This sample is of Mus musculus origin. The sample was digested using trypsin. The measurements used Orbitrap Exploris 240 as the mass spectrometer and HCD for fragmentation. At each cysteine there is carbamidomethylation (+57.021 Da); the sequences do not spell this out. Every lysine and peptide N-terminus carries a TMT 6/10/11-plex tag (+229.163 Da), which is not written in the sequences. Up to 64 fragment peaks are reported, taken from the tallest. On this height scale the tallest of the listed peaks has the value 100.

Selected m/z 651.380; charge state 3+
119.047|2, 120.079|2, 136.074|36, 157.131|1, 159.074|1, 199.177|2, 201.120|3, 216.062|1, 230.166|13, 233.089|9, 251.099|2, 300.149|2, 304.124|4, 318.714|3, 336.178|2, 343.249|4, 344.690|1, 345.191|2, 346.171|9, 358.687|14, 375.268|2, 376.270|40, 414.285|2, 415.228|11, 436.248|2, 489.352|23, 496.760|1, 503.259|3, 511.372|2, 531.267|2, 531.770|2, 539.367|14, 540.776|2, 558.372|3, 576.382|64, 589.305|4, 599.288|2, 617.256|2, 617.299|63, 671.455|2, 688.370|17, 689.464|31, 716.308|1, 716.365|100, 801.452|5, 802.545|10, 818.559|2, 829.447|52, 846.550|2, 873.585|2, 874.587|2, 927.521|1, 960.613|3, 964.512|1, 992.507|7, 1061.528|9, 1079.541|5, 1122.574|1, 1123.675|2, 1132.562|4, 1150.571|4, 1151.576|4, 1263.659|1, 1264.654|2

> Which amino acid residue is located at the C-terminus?
Lysine (K)

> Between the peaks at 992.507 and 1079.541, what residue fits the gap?
Observed 87.034, residue mass 87.032, matched to serine (S).

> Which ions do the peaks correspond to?
y1 376.270, y2 489.352, y3 576.382, y4 689.464, y5 802.545, y6 873.585, y7 960.613, y8 1123.675, b1 345.191, b3 503.259, b4 617.299, b5 716.365, b6 829.447, b7 992.507, b8 1079.541, b9 1150.571, b10 1263.659, y3-H2O 558.372, y4-H2O 671.455, b4-H2O 599.288, b8-H2O 1061.528, b9-H2O 1132.562, a4 589.305, a5 688.370, a6 801.452, a7 964.512, a9 1122.574, int(GT) 159.074, int(IS) 201.120, int(YS-H2O) 233.089, int(YS) 251.099, imm(Y) 136.074, intact tag 230.166, y6 iso1 874.587, b9 iso1 1151.576, b10 iso1 1264.654

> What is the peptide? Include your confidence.
  DGTNVLYSALISLK | 0.99